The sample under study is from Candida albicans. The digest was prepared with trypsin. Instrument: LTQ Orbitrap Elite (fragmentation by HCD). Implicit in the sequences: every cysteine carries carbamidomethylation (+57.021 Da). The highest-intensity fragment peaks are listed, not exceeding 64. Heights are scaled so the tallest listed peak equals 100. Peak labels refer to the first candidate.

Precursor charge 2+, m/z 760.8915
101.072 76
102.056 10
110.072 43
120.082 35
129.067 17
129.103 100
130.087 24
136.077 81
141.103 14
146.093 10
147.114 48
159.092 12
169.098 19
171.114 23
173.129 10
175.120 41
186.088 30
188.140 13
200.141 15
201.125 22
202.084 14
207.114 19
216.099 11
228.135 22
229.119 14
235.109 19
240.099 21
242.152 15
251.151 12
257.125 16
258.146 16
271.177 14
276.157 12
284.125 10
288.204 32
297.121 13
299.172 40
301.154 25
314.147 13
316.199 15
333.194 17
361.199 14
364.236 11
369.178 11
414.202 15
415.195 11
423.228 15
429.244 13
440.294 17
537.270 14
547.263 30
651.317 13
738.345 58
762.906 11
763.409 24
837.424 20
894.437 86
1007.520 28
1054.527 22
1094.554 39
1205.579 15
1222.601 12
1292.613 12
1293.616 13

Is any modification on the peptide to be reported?
The answer is no.

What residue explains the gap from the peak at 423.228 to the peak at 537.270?
The residue matching the gap of 114.042 is asparagine (N), residue mass 114.043.

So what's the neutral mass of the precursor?
1519.768 Da, obtained as 2 × (m/z − 1.00728).

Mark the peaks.
147.114,y1 +K
276.157,y2 +E
423.228,y3 +F
537.270,y4 +N
651.317,y5 +N
738.345,y6 +S
894.437,y8 +GV
1007.520,y9 +L
1094.554,y10 +S
171.114,b2 +LG
299.172,b3 +Q
129.103,y1-H2O
130.087,y1-NH3
258.146,y2-H2O
1205.579,y11-NH3
271.177,a3
301.154,internal VSN
314.147,internal GQQ
415.195,internal VSNN
101.072,immonium Q
102.056,immonium E
120.082,immonium F

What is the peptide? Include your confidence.
LGQQSLGVSNNFEK
Match probability: 0.99

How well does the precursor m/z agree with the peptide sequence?
The calculated value is m/z 760.8888, and the resulting error is +3.5 ppm.

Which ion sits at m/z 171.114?
Identity of m/z 171.114: b2 - the first 2 residues (LG), charge 1+.

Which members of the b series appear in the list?
b2 and b3.